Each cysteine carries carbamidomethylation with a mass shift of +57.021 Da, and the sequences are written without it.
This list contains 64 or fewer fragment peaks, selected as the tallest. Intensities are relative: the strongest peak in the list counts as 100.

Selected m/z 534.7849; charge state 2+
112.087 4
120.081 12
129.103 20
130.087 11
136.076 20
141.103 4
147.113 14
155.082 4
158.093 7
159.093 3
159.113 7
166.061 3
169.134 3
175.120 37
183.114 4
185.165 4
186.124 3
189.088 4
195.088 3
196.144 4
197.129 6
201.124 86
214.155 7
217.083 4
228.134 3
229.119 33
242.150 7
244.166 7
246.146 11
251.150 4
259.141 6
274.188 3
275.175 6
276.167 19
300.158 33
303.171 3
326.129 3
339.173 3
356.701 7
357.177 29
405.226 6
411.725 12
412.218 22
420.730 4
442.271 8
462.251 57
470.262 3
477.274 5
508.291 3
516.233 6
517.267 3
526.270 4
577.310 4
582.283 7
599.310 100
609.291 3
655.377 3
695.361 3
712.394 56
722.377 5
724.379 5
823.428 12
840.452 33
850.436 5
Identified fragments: 112.087 (immonium R-NH3), 158.093 (y1-NH3), 175.120 (y1), 195.088 (HG internal), 201.124 (a2), 214.155 (LQ-CO internal), 229.119 (b2), 242.150 (LQ internal), 251.150 (IH internal), 274.188 (y2), 300.158 (y5 2+), 326.129 (HGM internal), 356.701 (y6 2+), 357.177 (b3), 405.226 (y3), 412.218 (y7-NH3 2+), 420.730 (y7 2+), 442.271 (a4), 462.251 (y4), 470.262 (b4), 477.274 (y8 2+), 526.270 (parent-NH3 2+), 582.283 (y5-NH3), 599.310 (y5), 695.361 (y6-NH3), 712.394 (y6), 823.428 (y7-NH3), 840.452 (y7)
Peptide: DLQIHGMVR
Confidence: 99%
PTMs: none
Monoisotopic mass: 1067.5546 Da
Error: +0.6 ppm
Intensity explained: 71%
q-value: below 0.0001
Observed mass: 1067.555 Da

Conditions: organism=Bombyx mori. The sample: material: whole animal; time: pupa, day 3 post-pupation; stage: pupa. For digestion, trypsin was used. The mass spectrometer used was Orbitrap Exploris 480, with HCD as the fragmentation method.